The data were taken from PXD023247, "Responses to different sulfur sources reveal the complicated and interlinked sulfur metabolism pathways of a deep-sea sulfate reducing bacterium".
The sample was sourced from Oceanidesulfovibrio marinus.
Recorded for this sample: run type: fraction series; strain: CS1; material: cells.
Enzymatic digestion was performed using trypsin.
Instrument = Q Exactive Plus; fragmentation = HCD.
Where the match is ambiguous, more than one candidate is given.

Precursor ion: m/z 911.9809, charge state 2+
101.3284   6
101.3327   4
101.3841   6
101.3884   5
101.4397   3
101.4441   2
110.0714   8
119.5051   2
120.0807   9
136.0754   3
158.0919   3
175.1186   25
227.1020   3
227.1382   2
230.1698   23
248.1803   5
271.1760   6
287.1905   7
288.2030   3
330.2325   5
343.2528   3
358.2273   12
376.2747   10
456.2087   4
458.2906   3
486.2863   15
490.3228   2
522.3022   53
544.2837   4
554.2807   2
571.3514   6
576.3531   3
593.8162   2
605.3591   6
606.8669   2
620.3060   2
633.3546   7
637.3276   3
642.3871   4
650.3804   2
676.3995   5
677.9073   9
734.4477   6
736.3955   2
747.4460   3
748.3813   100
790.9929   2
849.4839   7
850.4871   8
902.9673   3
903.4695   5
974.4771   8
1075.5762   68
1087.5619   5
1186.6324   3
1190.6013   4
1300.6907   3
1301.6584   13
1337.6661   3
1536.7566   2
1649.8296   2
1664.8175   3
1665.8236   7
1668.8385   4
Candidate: [+229.1629]-GAQFDPELVDSFLR, probability 99%
Elemental formula: C80[13C]4H128N19[15N]O25
Calculated monoisotopic mass: 1821.9464 Da
Precursor error: +0.5 ppm
Intensity explained: 75%
Source protein: HD domain-containing protein (DQK91_01780, A0A6P1ZM41)
Protein's organism: Oceanidesulfovibrio marinus
Neutral mass: 1821.947 Da
Stretches of unproven order: P6-E7, S11-F12
Explained peaks:
mz,ion
120.0807,imm(F)
158.0919,y1-NH3
175.1186,y1
227.1020,internal PE
230.1698,whole tag
271.1760,y2-NH3
287.1905,b1
288.2030,y2
330.2325,a2
358.2273,b2
458.2906,a3
486.2863,b3
522.3022,y4
554.2807,internal PELVD
605.3591,a4
620.3060,y5-NH3
633.3546,b4
637.3276,y5
736.3955,y6
748.3813,b5
849.4839,y7
902.9673,precursor-H2O^2
903.4695,precursor-NH3^2
974.4771,b7
1075.5762,y9
1087.5619,b8
1186.6324,b9
1190.6013,y10
1301.6584,b10
1337.6661,y11
1536.7566,y13